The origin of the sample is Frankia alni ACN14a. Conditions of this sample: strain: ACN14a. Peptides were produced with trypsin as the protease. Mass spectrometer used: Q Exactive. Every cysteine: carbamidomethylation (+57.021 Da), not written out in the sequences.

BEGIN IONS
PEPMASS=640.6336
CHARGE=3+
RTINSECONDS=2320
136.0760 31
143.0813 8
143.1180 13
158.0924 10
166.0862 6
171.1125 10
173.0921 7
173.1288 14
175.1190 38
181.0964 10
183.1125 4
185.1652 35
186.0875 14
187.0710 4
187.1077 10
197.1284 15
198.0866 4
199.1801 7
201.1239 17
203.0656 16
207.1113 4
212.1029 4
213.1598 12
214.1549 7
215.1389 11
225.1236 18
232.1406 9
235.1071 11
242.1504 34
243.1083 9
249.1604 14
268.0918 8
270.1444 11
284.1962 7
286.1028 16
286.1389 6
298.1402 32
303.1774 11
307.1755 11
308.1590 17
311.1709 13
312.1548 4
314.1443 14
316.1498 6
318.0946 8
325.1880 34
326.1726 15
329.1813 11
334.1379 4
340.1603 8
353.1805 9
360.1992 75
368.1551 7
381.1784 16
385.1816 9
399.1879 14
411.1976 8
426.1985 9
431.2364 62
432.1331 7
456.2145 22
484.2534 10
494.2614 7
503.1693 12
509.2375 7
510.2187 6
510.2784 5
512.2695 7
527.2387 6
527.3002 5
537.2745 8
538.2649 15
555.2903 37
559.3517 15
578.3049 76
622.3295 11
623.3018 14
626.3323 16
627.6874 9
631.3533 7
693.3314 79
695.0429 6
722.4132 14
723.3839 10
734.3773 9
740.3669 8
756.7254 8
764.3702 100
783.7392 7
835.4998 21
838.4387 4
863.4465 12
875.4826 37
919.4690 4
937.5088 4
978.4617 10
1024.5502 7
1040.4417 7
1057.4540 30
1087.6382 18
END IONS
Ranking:
  AAGGQAVANSDDVADFAGAGR | near certain
Elemental formula: C78H122N26O31
Precursor mass error: +1.1 ppm
Backbone bonds with an ion: 16 of 20
Species: Frankia alni
Precursor neutral mass: 1918.879 Da
Stretches of unproven order: G3-Q5, S10-D11
Fragment ions: {"143.08": "b2", "143.12": "int(AV-CO)", "158.09": "y1-NH3", "171.11": "int(AV)", "175.12": "y1", "186.09": "int(GQ)", "187.07": "int(AD)", "203.07": "int(SD)", "232.14": "y2", "242.15": "int(AVA)", "243.11": "int(GGQ)", "286.14": "int(DVA)", "303.18": "y3", "314.14": "int(AGGQ)", "318.09": "int(SDD)", "334.14": "int(ADF)", "360.20": "y4", "368.16": "b5-NH3", "385.18": "b5", "431.24": "y5", "432.13": "int(NSDD)", "456.21": "b6", "537.27": "b7-H2O", "538.26": "b7-NH3", "555.29": "b7", "578.30": "y6", "626.33": "b8", "693.33": "y7", "740.37": "b9", "764.37": "y8", "863.45": "y9", "978.46": "y10", "1057.45": "b12"}